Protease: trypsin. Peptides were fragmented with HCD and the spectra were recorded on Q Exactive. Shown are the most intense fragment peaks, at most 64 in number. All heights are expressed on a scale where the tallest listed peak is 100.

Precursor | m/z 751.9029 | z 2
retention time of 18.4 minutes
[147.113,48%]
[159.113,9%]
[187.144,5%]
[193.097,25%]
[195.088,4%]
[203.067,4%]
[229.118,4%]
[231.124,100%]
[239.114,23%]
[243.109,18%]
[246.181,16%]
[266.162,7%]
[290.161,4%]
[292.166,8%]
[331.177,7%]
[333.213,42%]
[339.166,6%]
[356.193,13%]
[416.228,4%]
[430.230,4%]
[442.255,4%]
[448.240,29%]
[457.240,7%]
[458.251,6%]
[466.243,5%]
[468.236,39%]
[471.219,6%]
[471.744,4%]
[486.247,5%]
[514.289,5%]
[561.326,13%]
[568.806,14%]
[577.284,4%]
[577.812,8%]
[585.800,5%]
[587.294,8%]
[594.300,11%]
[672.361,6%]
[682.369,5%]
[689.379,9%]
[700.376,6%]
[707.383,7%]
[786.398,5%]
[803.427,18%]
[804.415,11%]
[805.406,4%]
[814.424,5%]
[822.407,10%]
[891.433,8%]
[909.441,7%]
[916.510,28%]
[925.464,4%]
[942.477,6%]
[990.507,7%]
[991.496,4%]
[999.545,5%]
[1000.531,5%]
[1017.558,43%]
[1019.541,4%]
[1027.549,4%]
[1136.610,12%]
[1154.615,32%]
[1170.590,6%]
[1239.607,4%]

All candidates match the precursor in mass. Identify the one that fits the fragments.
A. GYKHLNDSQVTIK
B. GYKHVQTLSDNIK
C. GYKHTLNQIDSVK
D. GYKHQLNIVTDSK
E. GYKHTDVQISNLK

It is C, GYKHTLNQIDSVK. How many b and y ions does each candidate match? 5 for A, 7 for B, 19 for C, 5 for D and 7 for E.

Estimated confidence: 0.99
Peak assignments: y1 at 147.113, a2 at 193.097, internal DS at 203.067, internal ID at 229.118, internal HT at 239.114, internal NQ at 243.109, y2 at 246.181, internal KH at 266.162, internal YK at 292.166, b3-H2O at 331.177, y3 at 333.213, internal LNQ at 356.193, y4-H2O at 430.230, y4 at 448.240, internal TLNQ at 457.240, a4 at 458.251, internal HTLN at 466.243, b4-H2O at 468.236, internal NQID at 471.219, b8++ at 471.744, b4 at 486.247, y5 at 561.326, y10-H2O++ at 568.806, b10-NH3++ at 577.284, y10++ at 577.812, b10++ at 585.800, b5 at 587.294, y6-NH3 at 672.361, b6-H2O at 682.369, y6 at 689.379, b6 at 700.376, y7-NH3 at 786.398, y7 at 803.427, b7 at 814.424, y8 at 916.510, b8 at 942.477, y9-H2O at 999.545, y9-NH3 at 1000.531, y9 at 1017.558, y10-H2O at 1136.610, y10 at 1154.615, b10 at 1170.590, b11-H2O at 1239.607